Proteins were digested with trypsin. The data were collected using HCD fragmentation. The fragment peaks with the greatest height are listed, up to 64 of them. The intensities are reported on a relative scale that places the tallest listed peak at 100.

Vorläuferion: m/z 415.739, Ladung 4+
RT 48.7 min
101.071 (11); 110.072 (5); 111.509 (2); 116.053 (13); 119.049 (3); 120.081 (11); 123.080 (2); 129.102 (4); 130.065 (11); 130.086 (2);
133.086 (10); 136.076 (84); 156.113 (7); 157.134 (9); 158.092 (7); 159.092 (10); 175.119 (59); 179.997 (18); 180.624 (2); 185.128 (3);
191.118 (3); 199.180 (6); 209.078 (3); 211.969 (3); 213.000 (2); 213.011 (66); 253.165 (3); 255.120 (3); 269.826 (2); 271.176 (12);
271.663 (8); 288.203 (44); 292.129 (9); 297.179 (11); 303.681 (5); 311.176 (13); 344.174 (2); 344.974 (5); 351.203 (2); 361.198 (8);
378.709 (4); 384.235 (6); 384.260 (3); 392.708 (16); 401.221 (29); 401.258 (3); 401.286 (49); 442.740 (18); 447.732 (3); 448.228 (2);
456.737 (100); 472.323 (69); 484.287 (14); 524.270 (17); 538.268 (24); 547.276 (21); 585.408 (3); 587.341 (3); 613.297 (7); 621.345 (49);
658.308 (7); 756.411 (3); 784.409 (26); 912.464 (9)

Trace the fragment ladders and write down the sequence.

Converting the precursor at m/z 415.739 (4+) to neutral mass gives 1658.927 Da.

The y series goes from the C-terminus, and its starting value is water plus a proton (19.018):
y1 175.119: +156.101 = R
y2 288.203: +113.084 = L/I
y3 401.286: +113.083 = L/I
y4 472.323: +71.037 = A
y5 585.408: +113.085 = L/I
From the last y ion to the intact peptide (MH+): 1074.53 = a gap of unknown composition

b series (read from the N-terminus; start 1.007, a proton):
b? 484.287: +483.280 = a gap of unknown composition
b? 621.345: +137.058 = H
b? 784.409: +163.064 = Y
b? 912.464: +128.055 = Q

Joining the ladders at b 912.464 and y 585.408: 163.07 = Y

Combined: [483.280 Da]HYQYLALLR. These steps give only the mass of each gap. L is written for L/I.

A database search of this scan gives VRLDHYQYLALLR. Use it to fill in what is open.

The gap of 483.280 is VRLD, calculated 483.281.
Peptide mass: 1658.926 Da (calculated).

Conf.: secure, 99%
What each peak is:
ion	m/z
Imm-Q	101.071
Imm-H	110.072
b2-NH3(2+)	120.081
Imm-Y	136.076
LA-CO internal	157.134
y1-NH3	158.092
y1	175.119
LA internal	185.128
y2-NH3	271.176
y2	288.203
YQ internal	292.129
b5(2+)	311.176
y3-NH3	384.260
b6(2+)	392.708
y3	401.286
b7-H2O(2+)	447.732
b7-NH3(2+)	448.228
b7(2+)	456.737
y4	472.323
b4	484.287
b8(2+)	538.268
y5	585.408
b5	621.345
a6	756.411
b6	784.409
b7	912.464